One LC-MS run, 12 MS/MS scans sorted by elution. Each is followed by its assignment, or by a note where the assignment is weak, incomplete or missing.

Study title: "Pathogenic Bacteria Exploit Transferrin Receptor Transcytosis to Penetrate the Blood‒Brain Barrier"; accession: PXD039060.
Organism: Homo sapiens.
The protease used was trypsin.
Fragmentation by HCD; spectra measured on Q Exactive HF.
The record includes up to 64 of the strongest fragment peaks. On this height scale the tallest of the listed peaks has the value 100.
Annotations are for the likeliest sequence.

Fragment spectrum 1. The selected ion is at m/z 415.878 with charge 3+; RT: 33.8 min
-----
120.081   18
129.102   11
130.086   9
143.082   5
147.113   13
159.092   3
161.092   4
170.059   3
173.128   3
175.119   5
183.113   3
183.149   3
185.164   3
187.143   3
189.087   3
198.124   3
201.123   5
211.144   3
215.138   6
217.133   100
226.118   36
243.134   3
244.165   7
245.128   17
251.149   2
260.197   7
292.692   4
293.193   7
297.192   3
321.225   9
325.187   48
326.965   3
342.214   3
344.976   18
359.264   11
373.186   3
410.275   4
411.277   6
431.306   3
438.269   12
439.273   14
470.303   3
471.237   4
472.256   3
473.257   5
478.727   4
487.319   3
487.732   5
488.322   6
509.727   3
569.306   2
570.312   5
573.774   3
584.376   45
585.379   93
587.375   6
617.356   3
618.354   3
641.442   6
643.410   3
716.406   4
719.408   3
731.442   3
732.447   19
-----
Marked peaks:
y1 +K 147.113
y2 +L 260.197
y8++ 487.732
y10++ +TA 573.774
b2 +VT 201.123
y1-H2O 129.102
y1-NH3 130.086
y8-H2O++ 478.727
b2-H2O 183.113
a2 173.128
a3 244.165
Shortlist:
- VTAPDVDLHLK plus a calcium ion in place of two protons (+37.947 Da), site not determined	40%
- anything else	60%

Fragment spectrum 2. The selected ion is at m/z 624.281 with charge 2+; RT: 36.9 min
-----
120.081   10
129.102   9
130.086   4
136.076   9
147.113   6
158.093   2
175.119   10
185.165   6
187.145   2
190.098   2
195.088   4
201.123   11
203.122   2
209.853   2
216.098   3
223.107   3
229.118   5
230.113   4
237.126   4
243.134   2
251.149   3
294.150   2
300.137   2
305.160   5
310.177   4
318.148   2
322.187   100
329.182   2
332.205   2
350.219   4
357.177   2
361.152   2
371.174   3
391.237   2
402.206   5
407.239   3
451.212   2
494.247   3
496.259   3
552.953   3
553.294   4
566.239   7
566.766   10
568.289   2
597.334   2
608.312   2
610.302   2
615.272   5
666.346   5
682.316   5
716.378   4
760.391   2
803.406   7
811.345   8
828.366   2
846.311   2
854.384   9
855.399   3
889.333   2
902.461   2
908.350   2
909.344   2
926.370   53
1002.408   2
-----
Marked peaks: no assignments
Shortlist: no peptide assigned

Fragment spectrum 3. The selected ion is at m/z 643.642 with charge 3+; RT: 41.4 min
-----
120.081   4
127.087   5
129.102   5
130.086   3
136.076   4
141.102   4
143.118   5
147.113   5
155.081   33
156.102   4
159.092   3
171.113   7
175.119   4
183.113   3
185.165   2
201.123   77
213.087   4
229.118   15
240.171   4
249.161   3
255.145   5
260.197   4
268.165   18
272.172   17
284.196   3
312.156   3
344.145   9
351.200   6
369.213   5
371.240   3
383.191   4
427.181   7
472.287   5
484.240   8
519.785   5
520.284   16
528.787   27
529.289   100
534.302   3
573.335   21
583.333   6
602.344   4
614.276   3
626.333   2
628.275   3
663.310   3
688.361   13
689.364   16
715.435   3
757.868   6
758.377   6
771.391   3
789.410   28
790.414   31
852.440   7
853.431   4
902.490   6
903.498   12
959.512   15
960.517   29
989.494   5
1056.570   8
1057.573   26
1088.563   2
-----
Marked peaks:
y1 +K 147.113
y2 +L 260.197
y4 +WH 583.333
y7 +GPD 852.440
y8 +H 989.494
y9 +V 1088.563
y13++ 757.868
b2 +DI 229.118
b3 +D 344.145
y1-H2O 129.102
y1-NH3 130.086
a2 201.123
int. PDV 312.156
int. APDV 383.191
int. PDVD 427.181
int. PDVDVH 663.310
W immonium 159.092
Shortlist:
- DIDAPDVDVHGPDWHLK	95%
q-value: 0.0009 | Protein: Neuroblast differentiation-associated protein AHNAK (AHNAK, Q09666) | Specificity: one end was not made by the enzyme

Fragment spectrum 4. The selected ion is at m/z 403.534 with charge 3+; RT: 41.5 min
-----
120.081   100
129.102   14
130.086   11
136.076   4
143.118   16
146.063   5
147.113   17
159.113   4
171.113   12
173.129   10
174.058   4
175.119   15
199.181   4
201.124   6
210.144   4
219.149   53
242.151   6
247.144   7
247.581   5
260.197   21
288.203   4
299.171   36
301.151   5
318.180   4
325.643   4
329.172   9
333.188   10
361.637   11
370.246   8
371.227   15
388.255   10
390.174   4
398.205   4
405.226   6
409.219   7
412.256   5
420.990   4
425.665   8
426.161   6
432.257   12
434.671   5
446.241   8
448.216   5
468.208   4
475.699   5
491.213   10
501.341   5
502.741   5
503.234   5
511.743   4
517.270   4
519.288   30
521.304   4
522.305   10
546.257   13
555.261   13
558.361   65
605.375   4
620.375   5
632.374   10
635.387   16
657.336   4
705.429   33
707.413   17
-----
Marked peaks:
y1 +K 147.113
y2 +L 260.197
y9++ 511.743
y10++ +S 555.261
y1-H2O 129.102
y1-NH3 130.086
y9-H2O++ 502.741
y9-NH3++ 503.234
y10-H2O++ 546.257
a2 159.113
Shortlist:
- VSGPDLDLNLK and a calcium ion in place of two protons (+37.947 Da), position not fixed by the fragments	40%
- anything else	60%

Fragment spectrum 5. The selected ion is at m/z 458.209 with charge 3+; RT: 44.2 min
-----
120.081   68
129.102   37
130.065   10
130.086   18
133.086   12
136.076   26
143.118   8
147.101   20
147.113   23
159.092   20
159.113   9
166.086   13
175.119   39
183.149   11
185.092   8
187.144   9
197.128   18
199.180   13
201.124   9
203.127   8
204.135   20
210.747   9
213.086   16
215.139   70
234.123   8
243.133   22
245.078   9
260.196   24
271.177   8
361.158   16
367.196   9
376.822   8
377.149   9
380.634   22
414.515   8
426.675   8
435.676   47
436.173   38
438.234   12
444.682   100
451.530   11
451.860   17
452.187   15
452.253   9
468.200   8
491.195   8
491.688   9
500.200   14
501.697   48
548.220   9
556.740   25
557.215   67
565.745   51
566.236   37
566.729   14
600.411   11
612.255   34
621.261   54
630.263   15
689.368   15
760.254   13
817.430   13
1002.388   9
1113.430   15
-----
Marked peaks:
y1 +K 147.113
y2 +G 204.135
y3 +Y 367.196
y4 +A 438.234
y7++ +PE[+37.9469]W 444.682
y9++ +IE 565.745
y10++ +E 630.263
b2 +LE 243.133
y1-H2O 129.102
y1-NH3 130.086
y7-H2O++ 435.676
y7-NH3++ 436.173
y8-H2O++ 500.200
y9-H2O++ 556.740
y10-H2O++ 621.261
a2 215.139
Y immonium 136.076
W immonium 159.092
Shortlist:
- LEIEPEWAYGK plus a calcium ion in place of two protons (+37.947 Da), site not determined	90%
Protein: Peptidyl-prolyl cis-trans isomerase FKBP3 (FKBP3, Q00688)

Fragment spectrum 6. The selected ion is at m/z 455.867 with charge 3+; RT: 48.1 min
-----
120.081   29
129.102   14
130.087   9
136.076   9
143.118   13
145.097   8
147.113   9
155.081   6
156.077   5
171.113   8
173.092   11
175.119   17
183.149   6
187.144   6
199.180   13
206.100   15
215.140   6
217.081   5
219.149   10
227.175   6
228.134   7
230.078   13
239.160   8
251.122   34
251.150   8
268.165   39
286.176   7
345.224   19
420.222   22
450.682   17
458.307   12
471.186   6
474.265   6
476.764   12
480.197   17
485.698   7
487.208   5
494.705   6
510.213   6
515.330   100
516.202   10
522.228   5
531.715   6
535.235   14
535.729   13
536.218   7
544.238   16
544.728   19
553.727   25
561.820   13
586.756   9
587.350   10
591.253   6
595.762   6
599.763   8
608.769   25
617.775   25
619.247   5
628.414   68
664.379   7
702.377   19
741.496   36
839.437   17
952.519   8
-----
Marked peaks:
y1 +K 147.113
y9++ 494.705
y10++ +V 544.238
y11++ +F 617.775
y1-H2O 129.102
y1-NH3 130.087
y9-H2O++ 485.698
y10-H2O++ 535.235
y10-NH3++ 535.729
y11-H2O++ 608.769
a2 251.122
F immonium 120.081
Shortlist:
- MFVGGLSWDTSK, carrying a calcium ion in place of two protons (+37.947 Da) at an undetermined site	40%
- anything else	60%

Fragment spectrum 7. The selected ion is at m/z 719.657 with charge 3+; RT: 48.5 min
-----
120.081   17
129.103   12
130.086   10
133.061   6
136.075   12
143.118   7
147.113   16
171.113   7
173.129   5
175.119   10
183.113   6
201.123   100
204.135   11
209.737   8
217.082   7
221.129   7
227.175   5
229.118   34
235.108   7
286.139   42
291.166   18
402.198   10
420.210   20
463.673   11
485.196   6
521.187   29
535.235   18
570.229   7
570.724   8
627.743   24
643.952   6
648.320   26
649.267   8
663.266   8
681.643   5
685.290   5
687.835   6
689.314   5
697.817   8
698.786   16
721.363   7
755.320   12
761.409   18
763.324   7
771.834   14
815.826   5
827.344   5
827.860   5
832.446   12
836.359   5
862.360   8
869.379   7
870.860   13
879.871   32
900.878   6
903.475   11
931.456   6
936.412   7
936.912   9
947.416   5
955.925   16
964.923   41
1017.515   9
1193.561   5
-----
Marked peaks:
y1 +K 147.113
y2 +G 204.135
y3 +S 291.166
y4 +E 420.210
y5 +D 535.235
y6 +L 648.320
y7 +I 761.409
y8 +A 832.446
y9 +A 903.475
y10 +N 1017.515
y15++ 771.834
y16++ +E 836.359
y17++ +S 879.871
y18++ +L 936.412
y19++ +G 964.923
b2 +DL 229.118
b3 +G 286.139
y1-H2O 129.103
y1-NH3 130.086
y4-H2O 402.198
y15-NH3++ 763.324
y16-H2O++ 827.344
y17-H2O++ 870.860
y19-H2O++ 955.925
a2 201.123
int. LG-CO 143.118
int. LG 171.113
int. SE 217.082
int. IL 227.175
y18++ M+1 936.912
Shortlist:
- DLGLSESGEDVNAAILDESGK with a calcium ion in place of two protons (+37.947 Da) (unlocalised)	90%
Protein: Protein disulfide-isomerase A4 (PDIA4, P13667)

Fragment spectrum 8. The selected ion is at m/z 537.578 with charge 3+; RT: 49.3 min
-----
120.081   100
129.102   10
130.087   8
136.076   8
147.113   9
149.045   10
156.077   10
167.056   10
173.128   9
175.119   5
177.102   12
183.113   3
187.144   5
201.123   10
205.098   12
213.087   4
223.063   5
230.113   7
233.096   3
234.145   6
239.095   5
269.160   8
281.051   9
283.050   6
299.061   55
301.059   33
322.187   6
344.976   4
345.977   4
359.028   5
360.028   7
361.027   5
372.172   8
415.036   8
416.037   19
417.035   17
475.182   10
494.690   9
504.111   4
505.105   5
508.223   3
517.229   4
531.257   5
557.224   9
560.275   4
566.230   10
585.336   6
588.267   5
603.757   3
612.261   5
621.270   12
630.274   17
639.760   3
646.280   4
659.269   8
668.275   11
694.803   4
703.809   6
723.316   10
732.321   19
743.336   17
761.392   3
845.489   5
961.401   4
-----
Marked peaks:
y1 +K 147.113
y9++ 517.229
y11++ +PE 630.274
y12++ +F 703.809
y13++ +G 732.321
b2 +FG 205.098
y1-H2O 129.102
y1-NH3 130.087
y9-H2O++ 508.223
y11-H2O++ 621.270
y12-H2O++ 694.803
y13-H2O++ 723.316
a2 177.102
F immonium 120.081
Y immonium 136.076
Shortlist:
- FGFPEGSVELYAEK plus a potassium ion in place of a proton (+37.956 Da), site not determined	40%
- anything else	60%

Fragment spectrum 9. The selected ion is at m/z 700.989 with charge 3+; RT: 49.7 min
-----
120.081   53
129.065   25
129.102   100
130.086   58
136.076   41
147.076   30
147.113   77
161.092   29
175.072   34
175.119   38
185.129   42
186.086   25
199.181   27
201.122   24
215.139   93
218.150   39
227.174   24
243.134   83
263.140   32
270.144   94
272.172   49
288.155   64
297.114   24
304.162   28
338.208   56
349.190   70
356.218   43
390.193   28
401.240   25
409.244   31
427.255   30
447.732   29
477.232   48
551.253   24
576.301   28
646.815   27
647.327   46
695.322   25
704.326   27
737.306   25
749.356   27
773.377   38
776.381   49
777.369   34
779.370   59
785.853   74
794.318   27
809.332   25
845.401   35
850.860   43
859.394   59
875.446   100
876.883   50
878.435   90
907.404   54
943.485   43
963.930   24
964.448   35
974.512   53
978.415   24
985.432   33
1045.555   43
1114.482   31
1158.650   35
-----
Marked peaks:
y1 +K 147.113
y2 +A 218.150
y3 +M 349.190
y7 809.332
y13++ 794.318
y14++ +L 850.860
y15++ +L 907.404
b2 +SS 175.072
b3 +I 288.155
b4 +L 401.240
b8++ 447.732
b11++ +PWD 646.815
b12++ +D 704.326
b15++ +ETD 876.883
y1-H2O 129.102
y1-NH3 130.086
y2-NH3 201.122
b3-H2O 270.144
a2 147.076
Shortlist:
- SSILLDVKPWDDETDMAK with a calcium ion in place of two protons (+37.947 Da) (unlocalised)	90%
Protein: Elongation factor 1-beta (EEF1B2, P24534)

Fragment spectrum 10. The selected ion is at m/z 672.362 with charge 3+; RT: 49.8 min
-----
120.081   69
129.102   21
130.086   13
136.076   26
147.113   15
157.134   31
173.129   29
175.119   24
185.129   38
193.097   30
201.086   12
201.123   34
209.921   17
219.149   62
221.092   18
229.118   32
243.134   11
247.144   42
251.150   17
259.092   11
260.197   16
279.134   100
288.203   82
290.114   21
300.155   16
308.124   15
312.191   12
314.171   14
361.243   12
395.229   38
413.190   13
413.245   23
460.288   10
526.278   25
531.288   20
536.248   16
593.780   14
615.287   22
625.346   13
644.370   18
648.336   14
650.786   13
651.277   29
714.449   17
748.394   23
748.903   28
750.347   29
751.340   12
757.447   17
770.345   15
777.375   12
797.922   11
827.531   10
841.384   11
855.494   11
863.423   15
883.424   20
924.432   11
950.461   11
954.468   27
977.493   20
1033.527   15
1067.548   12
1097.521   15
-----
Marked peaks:
y1 +R 175.119
y2 +L 288.203
y6 714.449
y7 +L 827.531
y14++ 748.394
y15++ +V 797.922
b2 +GY 221.092
b3 +S 308.124
b3-H2O 290.114
a2 193.097
Y immonium 136.076
Shortlist:
- GYSLVSGGTDNHLVLVDLR	90%
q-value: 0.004 | Protein: Serine hydroxymethyltransferase, mitochondrial (SHMT2, P34897)

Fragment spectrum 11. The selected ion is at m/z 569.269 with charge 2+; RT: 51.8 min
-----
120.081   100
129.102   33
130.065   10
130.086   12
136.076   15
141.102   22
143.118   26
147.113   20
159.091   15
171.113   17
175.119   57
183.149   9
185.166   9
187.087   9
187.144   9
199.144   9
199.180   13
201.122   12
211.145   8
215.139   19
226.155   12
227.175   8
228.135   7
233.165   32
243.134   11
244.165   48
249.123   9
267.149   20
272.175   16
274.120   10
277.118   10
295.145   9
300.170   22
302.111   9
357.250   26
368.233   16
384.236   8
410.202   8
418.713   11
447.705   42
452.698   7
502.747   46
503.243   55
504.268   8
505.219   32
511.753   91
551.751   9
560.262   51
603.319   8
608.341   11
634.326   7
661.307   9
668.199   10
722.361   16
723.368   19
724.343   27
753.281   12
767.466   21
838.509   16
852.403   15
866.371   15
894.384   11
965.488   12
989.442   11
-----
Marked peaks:
y1 +K 147.113
y2 +P 244.165
y3 +I 357.250
y7++ 418.713
y8++ +W 511.753
b2 +DW 302.111
b5 +NVD[+37.9469] 668.199
y1-H2O 129.102
y1-NH3 130.086
y2-H2O 226.155
y7-NH3++ 410.202
y8-H2O++ 502.747
y8-NH3++ 503.243
a2 274.120
precursor-H2O++ 560.262
W immonium 159.091
Shortlist:
- DWNVDLIPK with a calcium ion in place of two protons (+37.947 Da); the site is not settled	90%

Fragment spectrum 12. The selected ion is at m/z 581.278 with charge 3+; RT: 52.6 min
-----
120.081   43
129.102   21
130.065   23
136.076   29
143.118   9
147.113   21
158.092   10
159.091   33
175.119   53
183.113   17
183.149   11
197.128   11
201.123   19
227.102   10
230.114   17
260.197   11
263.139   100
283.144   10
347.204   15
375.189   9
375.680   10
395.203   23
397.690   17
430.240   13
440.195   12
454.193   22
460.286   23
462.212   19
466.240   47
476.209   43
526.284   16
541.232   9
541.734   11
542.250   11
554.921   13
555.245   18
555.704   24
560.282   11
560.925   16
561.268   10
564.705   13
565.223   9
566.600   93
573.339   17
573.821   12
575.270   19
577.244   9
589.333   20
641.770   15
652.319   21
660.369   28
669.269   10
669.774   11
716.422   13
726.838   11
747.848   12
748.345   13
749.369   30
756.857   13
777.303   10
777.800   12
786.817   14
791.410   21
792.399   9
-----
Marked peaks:
y1 +R 175.119
y3 +TA 347.204
y4 +L 460.286
y5 +E 589.333
y6 +A 660.369
y7 +M 791.410
y13++ 756.857
b2 +TQ 230.114
y1-NH3 158.092
y13-H2O++ 747.848
y13-NH3++ 748.345
precursor-H2O+++ 575.270
Shortlist:
- TQEQLALEMAELTAR, carrying a calcium ion in place of two protons (+37.947 Da) at an undetermined site	90%
Protein: Moesin (MSN, P26038)